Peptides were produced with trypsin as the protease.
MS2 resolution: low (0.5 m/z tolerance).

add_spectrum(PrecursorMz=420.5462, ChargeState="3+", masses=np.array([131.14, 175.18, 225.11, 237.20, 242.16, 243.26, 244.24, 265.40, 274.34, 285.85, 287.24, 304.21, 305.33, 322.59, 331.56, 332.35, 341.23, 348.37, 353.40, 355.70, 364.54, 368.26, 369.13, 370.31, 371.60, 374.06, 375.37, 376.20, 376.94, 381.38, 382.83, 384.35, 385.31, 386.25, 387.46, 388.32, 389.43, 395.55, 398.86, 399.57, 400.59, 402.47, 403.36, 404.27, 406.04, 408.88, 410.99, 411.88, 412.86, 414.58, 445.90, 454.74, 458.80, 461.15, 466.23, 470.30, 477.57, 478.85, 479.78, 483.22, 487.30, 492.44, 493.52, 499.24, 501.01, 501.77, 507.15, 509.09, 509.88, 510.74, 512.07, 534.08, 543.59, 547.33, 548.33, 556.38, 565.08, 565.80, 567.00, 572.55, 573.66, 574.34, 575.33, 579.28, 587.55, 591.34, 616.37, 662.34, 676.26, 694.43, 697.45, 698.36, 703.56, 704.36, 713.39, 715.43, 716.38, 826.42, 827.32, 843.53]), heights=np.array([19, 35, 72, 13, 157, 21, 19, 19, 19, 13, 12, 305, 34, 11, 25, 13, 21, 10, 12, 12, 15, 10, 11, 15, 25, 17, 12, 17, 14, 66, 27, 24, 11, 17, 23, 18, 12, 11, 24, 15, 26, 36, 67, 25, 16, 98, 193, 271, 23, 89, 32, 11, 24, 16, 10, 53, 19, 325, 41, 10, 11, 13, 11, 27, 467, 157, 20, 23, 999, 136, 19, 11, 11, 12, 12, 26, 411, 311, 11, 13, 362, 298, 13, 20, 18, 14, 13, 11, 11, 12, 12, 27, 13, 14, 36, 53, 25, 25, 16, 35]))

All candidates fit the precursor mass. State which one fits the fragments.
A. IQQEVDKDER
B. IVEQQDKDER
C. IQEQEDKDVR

Which one? A, IQQEVDKDER. Matching b and y ions: 16 for A, 12 for B and 11 for C.

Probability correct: 99%
Assigned peaks:
m/z 175.18: y1
m/z 304.21: y2
m/z 381.38: y6(2+)
m/z 445.90: y7(2+)
m/z 509.88: y8(2+)
m/z 573.66: y9(2+)
m/z 242.16: b2
m/z 499.24: b4
m/z 713.39: b6
m/z 478.85: b8(2+)
m/z 501.01: y8-18(2+)
m/z 225.11: b2-17
m/z 414.58: precursor-18(3+)